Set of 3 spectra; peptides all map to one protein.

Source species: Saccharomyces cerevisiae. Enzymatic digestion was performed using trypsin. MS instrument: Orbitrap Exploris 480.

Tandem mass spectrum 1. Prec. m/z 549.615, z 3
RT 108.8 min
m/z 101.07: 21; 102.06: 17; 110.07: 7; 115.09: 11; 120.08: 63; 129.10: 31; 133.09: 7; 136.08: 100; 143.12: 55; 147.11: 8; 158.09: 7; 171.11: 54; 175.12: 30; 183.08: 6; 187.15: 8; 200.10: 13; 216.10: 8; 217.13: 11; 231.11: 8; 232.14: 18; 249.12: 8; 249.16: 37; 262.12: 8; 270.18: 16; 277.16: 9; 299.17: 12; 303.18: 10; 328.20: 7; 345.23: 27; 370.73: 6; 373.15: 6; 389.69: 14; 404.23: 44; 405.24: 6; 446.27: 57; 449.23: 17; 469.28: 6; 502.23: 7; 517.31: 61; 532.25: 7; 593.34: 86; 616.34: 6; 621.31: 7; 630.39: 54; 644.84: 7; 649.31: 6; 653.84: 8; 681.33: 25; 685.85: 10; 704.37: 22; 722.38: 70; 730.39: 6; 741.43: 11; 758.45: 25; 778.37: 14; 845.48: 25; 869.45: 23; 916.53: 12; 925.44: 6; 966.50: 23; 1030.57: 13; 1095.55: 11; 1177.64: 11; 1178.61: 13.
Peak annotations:
ion	m/z
y1	175.12
y2	232.14
y3	345.23
y4	446.27
y5	593.34
y6	722.38
y7	869.45
y8	966.50
y9	1095.55
y11 2+	685.85
b2	277.16
b5	681.33
b6 2+	389.69
b7	925.44
y1-NH3	158.09
y3-NH3	328.20
y6-H2O	704.37
y11-CH4SO 2+	653.84
a2	249.16
int(LG-CO)	143.12
int(LG)	171.11
int(FT-H2O)	231.11
int(FT)	249.12
int(KM[Oxidation]EP)	502.23
E immonium	102.06
F immonium	120.08
Y immonium	136.08
Best hit: YLKM[Oxidation]EPFEFTLGR
Conf.: 99%

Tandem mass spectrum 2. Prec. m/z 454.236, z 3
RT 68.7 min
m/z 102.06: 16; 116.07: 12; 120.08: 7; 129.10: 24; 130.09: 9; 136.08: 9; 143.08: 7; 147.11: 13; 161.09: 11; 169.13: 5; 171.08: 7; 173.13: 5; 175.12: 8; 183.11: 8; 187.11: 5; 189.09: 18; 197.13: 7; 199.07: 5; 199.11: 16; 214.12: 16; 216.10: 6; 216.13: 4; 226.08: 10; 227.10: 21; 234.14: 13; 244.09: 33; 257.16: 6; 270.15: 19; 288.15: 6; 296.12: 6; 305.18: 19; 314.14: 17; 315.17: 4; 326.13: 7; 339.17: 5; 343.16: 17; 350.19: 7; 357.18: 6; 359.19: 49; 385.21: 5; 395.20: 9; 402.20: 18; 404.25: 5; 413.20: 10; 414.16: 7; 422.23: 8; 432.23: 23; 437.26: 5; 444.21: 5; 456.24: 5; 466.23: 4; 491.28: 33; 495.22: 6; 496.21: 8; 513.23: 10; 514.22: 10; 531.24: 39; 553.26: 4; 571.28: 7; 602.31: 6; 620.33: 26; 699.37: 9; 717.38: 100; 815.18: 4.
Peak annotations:
ion	m/z
y1	147.11
y2	234.14
y3	305.18
y4	404.25
y5	491.28
y6	620.33
y7	717.38
y7 2+	359.19
b2	189.09
b3	288.15
b4	402.20
b5	531.24
y1-H2O	129.10
y1-NH3	130.09
y2-H2O	216.13
y6-H2O	602.31
y7-H2O	699.37
y7-H2O 2+	350.19
b2-H2O	171.08
b3-H2O	270.15
b5-H2O	513.23
b5-NH3	514.22
a2	161.09
int(SV)	187.11
int(PE-CO)	199.11
int(VN)	214.12
int(NE-CO)	216.10
int(NE-H2O)	226.08
int(PE)	227.10
int(NE)	244.09
int(PES-H2O)	296.12
int(PES)	314.14
int(TVN)	315.17
int(NEI-H2O)	339.17
int(VNE)	343.16
int(NEI)	357.18
int(PESV)	413.20
int(VNEI)	456.24
int(PESVAS)	571.28
E immonium	102.06
Best hit: STVNEIPESVASK
Conf.: 99%

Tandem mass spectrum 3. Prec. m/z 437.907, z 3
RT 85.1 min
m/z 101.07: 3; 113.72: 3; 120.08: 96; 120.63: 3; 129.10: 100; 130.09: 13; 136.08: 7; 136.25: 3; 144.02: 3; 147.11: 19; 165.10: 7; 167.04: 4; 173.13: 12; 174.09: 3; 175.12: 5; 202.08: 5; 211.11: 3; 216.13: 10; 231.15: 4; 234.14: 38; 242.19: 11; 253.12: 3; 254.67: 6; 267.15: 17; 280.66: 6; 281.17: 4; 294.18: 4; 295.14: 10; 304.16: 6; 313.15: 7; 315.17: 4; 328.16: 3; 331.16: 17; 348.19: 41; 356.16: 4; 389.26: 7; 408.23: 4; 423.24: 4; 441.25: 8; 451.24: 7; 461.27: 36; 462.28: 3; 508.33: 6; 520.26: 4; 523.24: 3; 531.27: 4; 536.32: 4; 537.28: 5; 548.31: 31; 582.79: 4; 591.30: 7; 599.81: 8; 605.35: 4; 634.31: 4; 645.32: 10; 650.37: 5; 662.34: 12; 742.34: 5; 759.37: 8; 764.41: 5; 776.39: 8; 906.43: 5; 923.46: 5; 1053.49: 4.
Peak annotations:
ion	m/z
y1	147.11
y2	234.14
y3	348.19
y4	461.27
y5	548.31
y6	662.34
y7	776.39
y8	923.46
y10 2+	599.81
b2	242.19
b3	389.26
b4	536.32
b5	650.37
b6	764.41
y1-H2O	129.10
y1-NH3	130.09
y2-H2O	216.13
y3-NH3	331.16
y5-NH3	531.27
y6-NH3	645.32
y8-NH3	906.43
y10-NH3 2+	591.30
a4	508.33
int(NS-CO)	174.09
int(NS)	202.08
int(FF-CO)	267.15
int(FF)	295.14
int(NSL)	315.17
int(KFF)	423.24
F immonium	120.08
Best hit: LKFFNNSLNSK
Conf.: 99%

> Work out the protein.
Large ribosomal subunit protein mL44 (MRPL3, P36516).

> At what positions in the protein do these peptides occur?
STVNEIPESVASK (82-94), YLKMEPFEFTLGR (216-228), LKFFNNSLNSK (229-239).

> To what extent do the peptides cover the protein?
In residues: 37 of 390, or 9%.